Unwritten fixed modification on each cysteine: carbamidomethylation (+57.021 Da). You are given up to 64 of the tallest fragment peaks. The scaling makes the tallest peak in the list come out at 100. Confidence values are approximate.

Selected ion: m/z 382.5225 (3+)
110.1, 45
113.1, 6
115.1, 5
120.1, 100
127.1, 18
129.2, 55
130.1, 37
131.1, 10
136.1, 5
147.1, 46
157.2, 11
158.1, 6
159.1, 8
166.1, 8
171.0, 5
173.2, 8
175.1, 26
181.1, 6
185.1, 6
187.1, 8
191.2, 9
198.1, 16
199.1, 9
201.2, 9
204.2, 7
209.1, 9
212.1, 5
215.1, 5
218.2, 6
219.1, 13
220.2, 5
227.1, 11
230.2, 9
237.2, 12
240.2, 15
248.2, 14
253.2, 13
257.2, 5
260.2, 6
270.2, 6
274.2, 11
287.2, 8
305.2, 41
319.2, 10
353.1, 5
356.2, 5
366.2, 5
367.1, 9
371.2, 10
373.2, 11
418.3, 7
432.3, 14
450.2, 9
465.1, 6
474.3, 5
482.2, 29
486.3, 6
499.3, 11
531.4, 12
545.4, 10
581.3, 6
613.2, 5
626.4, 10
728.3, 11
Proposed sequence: FVHDNDLGTK (prob. 0.99)
PTMs: none
Chemical formula: C50H76N14O17
Precursor error: -4.9 ppm
Intensity explained: 44%
Bonds covered: 6 of 9
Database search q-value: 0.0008
Ions assigned:
120.1: immonium F
129.2: y1-H2O
147.1: y1
110.1: immonium H
305.2: y3
248.2: y2
219.1: a2
499.3: b4
728.3: b6
230.2: y2-H2O or b2-NH3
450.2: y8^2+ or b8^2+
287.2: y3-H2O
418.3: y4
613.2: b5
366.2: b3-H2O

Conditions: The sample analysed here came from Prymnesium parvum. Experimental condition: strain: 12B1; material: lyophilized cell pellet; extract: tryptic peptides (urea/SDS lysate). The peptides result from digestion with trypsin. How were the spectra acquired? On Orbitrap Fusion, using HCD. Fragment m/z values are accurate only to about 0.5.